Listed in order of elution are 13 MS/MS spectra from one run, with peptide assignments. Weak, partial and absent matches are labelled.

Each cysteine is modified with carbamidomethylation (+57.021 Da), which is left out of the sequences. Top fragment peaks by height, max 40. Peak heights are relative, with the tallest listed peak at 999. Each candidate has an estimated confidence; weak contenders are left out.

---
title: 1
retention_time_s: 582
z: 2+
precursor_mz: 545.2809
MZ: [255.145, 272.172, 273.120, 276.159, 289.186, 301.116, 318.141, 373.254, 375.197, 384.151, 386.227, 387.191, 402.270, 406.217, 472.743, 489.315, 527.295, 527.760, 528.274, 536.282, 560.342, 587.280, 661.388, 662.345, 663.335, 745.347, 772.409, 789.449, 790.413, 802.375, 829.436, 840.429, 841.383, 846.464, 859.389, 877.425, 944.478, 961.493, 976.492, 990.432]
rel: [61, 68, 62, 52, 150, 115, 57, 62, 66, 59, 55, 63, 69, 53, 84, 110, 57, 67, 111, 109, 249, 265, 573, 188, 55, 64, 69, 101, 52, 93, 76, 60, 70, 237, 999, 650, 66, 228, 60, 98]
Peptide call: GADGQTASLAAK, 0.99
Mods: none
Matched intensity: 39%
Protein: Membrane protein (MXAN_4735, Q1D376)
Taxon: Myxococcus xanthus
Precursor neutral mass: 1088.547 Da
Identified fragments:
y3+	289.19
y4+	402.27
y6+	560.34
y7+	661.39
y8+	789.45
y9+	846.46
y10+	961.49
b4+	301.12
y8-NH3+	772.41
y8-H2O++	386.23
y9-NH3+	829.44
y10-NH3+	944.48
y10-NH3++	472.74
a4+	273.12
prec-H2O++	536.28
Further peaks fit a co-eluting peptide: VMGGGTPDEAR [z=2] - y3+ 375.20, y5+ 587.28, y7+ 745.35, y9+ 859.39, y10+ 990.43

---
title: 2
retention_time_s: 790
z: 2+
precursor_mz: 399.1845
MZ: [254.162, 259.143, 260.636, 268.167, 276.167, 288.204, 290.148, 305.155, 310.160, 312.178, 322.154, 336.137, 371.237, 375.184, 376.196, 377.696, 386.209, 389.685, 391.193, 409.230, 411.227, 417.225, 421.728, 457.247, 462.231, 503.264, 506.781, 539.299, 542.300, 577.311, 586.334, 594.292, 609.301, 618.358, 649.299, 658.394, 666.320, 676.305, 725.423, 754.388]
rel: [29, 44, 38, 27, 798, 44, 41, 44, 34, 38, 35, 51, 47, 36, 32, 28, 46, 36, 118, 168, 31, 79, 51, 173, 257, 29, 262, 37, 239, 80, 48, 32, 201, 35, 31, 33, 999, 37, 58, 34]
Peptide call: MGFADTR, 0.99
Mods: none
Matched intensity: 57%
Protein: Small ribosomal subunit protein uS4A (rpsD1, Q1D749)
Taxon: Myxococcus xanthus
Precursor neutral mass: 796.354 Da
Identified fragments:
y2+	276.17
y3+	391.19
y4+	462.23
y5+	609.30
y5++	305.16
y6+	666.32
b3+	336.14
y2-NH3+	259.14
y6-NH3+	649.30

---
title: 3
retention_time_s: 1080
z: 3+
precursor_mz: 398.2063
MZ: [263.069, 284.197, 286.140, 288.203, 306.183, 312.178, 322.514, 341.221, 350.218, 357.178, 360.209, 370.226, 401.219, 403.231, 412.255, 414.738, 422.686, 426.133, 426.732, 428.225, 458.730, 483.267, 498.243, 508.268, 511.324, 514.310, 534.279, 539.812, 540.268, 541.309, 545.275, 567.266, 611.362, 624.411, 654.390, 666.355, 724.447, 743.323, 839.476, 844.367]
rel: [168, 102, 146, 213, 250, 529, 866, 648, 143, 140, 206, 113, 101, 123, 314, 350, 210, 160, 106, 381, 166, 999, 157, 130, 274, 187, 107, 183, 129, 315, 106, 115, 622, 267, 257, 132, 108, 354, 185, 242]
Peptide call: IYDM(ox)ILSHGK, 0.90
Mods: oxidation on M4
Matched intensity: 14%
Precursor neutral mass: 1191.597 Da
Identified fragments:
y4+	428.23
y5+	541.31
y6+	654.39
y7++	401.22
y8++	458.73
y9++	540.27
y8-CH4SO++	426.73
Further peaks fit a co-eluting peptide: IAGIDLPPNKR [z=3] - y4+ 514.31, y5+ 611.36, y6+ 724.45, y7+ 839.48

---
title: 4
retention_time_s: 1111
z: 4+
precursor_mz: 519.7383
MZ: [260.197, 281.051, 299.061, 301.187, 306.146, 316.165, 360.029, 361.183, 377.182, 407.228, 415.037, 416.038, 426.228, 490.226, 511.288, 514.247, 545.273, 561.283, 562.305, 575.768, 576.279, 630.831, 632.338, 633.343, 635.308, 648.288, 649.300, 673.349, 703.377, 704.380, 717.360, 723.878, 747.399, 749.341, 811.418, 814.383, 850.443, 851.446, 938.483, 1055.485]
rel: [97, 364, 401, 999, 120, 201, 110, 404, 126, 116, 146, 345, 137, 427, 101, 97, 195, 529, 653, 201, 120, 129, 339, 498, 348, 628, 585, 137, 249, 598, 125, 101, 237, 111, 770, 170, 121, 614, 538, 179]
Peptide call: IEKDTERDYFMSAEDAR, 0.90
Mods: none
Matched intensity: 19%
Protein: ATP-dependent Clp protease proteolytic subunit 2 (clpP2, O30612)
Taxon: Myxococcus xanthus
Precursor neutral mass: 2074.924 Da
Identified fragments:
y3+	361.18
y4+	490.23
y6+	648.29
b9++	575.77
b10++	649.30
b12-H2O++	749.34

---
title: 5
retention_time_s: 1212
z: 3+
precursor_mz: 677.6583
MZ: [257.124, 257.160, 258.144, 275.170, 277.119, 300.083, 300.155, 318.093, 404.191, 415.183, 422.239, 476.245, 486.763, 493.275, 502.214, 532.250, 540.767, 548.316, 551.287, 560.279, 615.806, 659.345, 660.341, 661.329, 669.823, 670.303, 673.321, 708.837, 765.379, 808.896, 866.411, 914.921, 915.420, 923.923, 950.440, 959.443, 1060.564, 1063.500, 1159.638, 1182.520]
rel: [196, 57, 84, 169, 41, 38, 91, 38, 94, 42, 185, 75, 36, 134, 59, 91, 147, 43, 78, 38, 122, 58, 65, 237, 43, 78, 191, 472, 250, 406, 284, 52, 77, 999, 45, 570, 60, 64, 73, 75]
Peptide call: LADDSLADEERAQLEEAR, 0.99
Mods: none
Matched intensity: 65%
Precursor neutral mass: 2029.953 Da
Identified fragments:
y8++	486.76
y9++	551.29
y10++	615.81
y11++	673.32
y12++	708.84
y13++	765.38
y14++	808.90
y15++	866.41
y16++	923.92
y17++	959.44
b3+	300.16
b4+	415.18
b5+	502.21
y16-H2O++	914.92
y17-H2O++	950.44
internal DDS-H2O	300.08
internal DDS	318.09
y16-H2O++ iso1	915.42

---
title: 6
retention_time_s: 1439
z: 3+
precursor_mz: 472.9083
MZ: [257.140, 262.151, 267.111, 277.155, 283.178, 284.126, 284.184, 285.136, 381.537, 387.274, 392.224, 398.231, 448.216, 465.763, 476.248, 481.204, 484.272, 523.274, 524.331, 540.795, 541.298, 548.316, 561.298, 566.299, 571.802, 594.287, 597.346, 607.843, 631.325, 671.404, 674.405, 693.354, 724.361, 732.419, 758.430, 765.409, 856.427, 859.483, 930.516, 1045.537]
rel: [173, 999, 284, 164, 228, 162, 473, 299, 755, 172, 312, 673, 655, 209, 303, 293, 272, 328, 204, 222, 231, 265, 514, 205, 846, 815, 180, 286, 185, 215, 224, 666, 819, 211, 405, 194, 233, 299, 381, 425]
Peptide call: HEVDLVYLADSR, 0.99
Mods: none
Matched intensity: 39%
Protein: PCI domain-containing protein (BHS09_08030, A0AAE6FXT8)
Taxon: Myxococcus xanthus
Precursor neutral mass: 1415.703 Da
Identified fragments:
y2+	262.15
y4+	448.22
y5+	561.30
y6+	724.36
b2+	267.11
b4+	481.20
b5+	594.29
b6+	693.35
b7+	856.43
y11-H2O++	631.33
b8-H2O++	476.25

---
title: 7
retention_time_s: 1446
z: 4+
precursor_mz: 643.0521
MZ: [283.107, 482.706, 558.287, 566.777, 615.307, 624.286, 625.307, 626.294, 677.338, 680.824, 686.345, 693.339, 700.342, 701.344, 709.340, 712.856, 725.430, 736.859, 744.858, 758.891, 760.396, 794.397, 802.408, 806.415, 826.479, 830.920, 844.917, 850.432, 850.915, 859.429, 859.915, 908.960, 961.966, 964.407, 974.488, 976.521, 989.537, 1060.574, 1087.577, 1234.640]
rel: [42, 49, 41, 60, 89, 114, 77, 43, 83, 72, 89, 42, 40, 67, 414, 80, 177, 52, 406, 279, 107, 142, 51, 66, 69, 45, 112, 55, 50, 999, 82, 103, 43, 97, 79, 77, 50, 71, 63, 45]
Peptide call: VADTMESFTVAGIDSTHDEM(ox)LRK, 0.90
Mods: oxidation on M20
Matched intensity: 34%
Precursor neutral mass: 2568.179 Da
Identified fragments:
y9++	566.78
y10++	624.29
y11++	680.82
y12++	709.34
y13++	744.86
y14++	794.40
y15++	844.92
y17++	961.97
y12-CH4SO++	677.34
y13-CH4SO++	712.86
b9-H2O+	964.41
Further peaks fit a co-eluting peptide: LVGGSPANFLDVGGGANKEK [z=3] - y8+ 760.40, y10+ 974.49, y11+ 1087.58, y12+ 1234.64

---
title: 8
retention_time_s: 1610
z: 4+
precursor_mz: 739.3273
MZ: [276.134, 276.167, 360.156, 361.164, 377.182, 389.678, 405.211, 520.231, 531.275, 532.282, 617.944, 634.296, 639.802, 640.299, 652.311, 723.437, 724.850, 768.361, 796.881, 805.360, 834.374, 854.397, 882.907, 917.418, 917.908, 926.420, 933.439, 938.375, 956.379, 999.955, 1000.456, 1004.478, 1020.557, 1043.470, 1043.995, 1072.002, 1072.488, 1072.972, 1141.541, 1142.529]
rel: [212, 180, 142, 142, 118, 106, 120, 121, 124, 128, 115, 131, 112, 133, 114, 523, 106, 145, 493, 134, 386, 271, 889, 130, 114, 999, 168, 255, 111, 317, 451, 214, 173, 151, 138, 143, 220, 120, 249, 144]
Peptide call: QFTFQCGSFSGDGSGLHHAVGAWDETR, 0.99
Mods: only the fixed ones
Matched intensity: 77%
Protein: Big-1 domain-containing protein (HNV28_24055, A0A7Y4ILM9)
Taxon: Myxococcus xanthus
Precursor neutral mass: 2953.280 Da
Identified fragments:
y2+	276.17
y3+	405.21
y4+	520.23
y7+	834.37
y8+	933.44
y9+	1004.48
y10+	1141.54
y11++	639.80
y13++	724.85
y14++	768.36
y15++	796.88
y16++	854.40
y17++	882.91
y18++	926.42
y18+++	617.94
y19++	999.96
y20++	1043.47
b2+	276.13
b3+	377.18
b5+	652.31
b8+	956.38
y18-H2O++	917.42
y18-NH3++	917.91
b3-NH3+	360.16
b5-H2O+	634.30
b8-H2O+	938.38
y11++ iso1	640.30
y19++ iso1	1000.46

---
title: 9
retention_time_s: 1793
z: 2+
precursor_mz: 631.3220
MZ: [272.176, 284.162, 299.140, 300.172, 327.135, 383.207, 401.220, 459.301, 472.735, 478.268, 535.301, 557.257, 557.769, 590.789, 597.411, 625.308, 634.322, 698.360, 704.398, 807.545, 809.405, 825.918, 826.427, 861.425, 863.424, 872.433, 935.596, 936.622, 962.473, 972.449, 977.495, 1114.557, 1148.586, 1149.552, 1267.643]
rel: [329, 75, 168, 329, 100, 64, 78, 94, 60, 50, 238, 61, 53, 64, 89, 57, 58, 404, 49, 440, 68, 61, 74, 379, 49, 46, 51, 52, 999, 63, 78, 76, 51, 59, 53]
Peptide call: LWTYYGFGVR, 0.99
Mods: none
Matched intensity: 64%
Protein: Uncharacterized protein (MXAN_4289, Q1D4F9)
Taxon: Myxococcus xanthus
Precursor neutral mass: 1260.629 Da
Identified fragments:
y4+	478.27
y5+	535.30
y6+	698.36
y7+	861.43
y8+	962.47
b2+	300.17
b3+	401.22
y8-H2O++	472.74
b3-H2O+	383.21
a2+	272.18
internal YY-CO	299.14
internal YY	327.14

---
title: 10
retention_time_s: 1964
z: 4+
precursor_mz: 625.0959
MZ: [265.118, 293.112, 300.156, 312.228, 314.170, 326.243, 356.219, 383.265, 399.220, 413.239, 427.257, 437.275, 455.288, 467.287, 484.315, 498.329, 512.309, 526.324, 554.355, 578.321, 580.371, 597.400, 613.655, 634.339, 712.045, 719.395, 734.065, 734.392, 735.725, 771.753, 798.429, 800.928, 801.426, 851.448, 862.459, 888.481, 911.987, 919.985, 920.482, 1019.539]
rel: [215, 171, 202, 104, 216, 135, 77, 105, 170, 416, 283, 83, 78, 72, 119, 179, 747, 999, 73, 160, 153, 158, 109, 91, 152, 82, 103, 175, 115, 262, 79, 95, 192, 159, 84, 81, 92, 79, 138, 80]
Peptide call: AILFTIHTYVAPVASEVEAPGRR, 0.90
Mods: none
Matched intensity: 17%
Precursor neutral mass: 2496.354 Da
Identified fragments:
y12++	634.34
y14++	719.40
y15++	800.93
y16++	851.45
y17++	919.99
y17+++	613.66
y20+++	734.07
y21+++	771.75
y4-H2O+	467.29
y17++ iso1	920.48

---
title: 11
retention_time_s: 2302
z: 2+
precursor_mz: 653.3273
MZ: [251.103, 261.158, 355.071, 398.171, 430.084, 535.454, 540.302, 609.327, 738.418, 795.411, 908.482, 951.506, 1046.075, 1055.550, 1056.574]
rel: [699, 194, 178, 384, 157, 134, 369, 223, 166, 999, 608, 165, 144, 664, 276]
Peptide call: SYFLWDVFTK, 0.90
Mods: none
Matched intensity: 70%
Precursor neutral mass: 1304.640 Da
Identified fragments:
y5+	609.33
y6+	795.41
y7+	908.48
y8+	1055.55
b2+	251.10
b3+	398.17
internal FL	261.16

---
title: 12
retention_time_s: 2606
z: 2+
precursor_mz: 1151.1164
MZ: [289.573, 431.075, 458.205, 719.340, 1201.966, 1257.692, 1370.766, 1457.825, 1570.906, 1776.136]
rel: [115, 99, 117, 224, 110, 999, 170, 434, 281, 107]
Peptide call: ATTPCTVLSLPQQVFEGLIAR, 0.60; alternatively something unlisted, 0.40
Precursor neutral mass: 2300.218 Da
Identified fragments:
y11+	1257.69
y12+	1370.77
y13+	1457.83
y14+	1570.91
internal PCTV	458.21

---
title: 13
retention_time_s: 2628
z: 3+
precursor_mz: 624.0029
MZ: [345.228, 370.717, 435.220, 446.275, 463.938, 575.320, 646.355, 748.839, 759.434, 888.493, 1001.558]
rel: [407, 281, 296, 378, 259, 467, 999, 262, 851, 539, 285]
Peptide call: EIEGAVQAALEIAETGLR, 0.90
Mods: none
Matched intensity: 78%
Precursor neutral mass: 1868.987 Da
Identified fragments:
y3+	345.23
y4+	446.28
y5+	575.32
y6+	646.36
y7+	759.43
y8+	888.49
y9+	1001.56

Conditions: The analysed material came from Myxococcus xanthus. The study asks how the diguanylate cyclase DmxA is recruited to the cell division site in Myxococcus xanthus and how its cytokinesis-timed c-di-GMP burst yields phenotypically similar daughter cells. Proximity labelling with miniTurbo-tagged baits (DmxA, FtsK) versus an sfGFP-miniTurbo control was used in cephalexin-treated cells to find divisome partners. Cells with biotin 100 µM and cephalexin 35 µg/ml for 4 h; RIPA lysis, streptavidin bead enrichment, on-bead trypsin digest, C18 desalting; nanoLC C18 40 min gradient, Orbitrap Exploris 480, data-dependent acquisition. Conditions of this sample: material: cells; treatment: biotin 100 µM and cephalexin 35 µg/ml; time: 4 h; medium: 1% CTT liquid medium; extract: streptavidin enrichment of biotinylated proteins, on-bead tryptic digest. Proteins were subjected to digestion with trypsin. Fragment spectra were generated by HCD and measured on Orbitrap Exploris 480.